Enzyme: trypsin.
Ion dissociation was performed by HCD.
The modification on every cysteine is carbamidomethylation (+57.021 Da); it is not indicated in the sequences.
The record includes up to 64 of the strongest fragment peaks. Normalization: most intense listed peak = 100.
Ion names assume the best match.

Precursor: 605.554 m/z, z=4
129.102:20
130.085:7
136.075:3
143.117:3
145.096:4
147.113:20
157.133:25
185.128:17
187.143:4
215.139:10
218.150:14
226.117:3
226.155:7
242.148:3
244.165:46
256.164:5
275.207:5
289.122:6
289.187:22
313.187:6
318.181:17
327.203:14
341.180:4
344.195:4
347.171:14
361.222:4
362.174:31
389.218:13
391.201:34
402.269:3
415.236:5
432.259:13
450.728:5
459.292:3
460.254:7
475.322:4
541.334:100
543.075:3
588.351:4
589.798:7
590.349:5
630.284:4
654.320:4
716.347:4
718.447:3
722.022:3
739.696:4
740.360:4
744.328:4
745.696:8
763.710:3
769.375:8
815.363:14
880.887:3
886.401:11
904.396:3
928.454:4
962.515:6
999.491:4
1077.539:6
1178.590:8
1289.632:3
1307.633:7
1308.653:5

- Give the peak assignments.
  y1-H2O = 129.10; y1-NH3 = 130.09; y1 = 147.11; a2 = 157.13; b2 = 185.13; b3 = 256.16; y2 = 275.21; y4 = 475.32; y10²⁺ = 589.80; y5 = 590.35; y11²⁺ = 654.32; y6 = 718.45; y19³⁺ = 722.02; y20³⁺ = 745.70; y21³⁺ = 769.38; y8 = 962.52; b10 = 999.49; y9 = 1077.54; y10 = 1178.59; y11-H2O = 1289.63; y11 = 1307.63

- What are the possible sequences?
  LAATGREDQGIETDDEKDSLKK 99%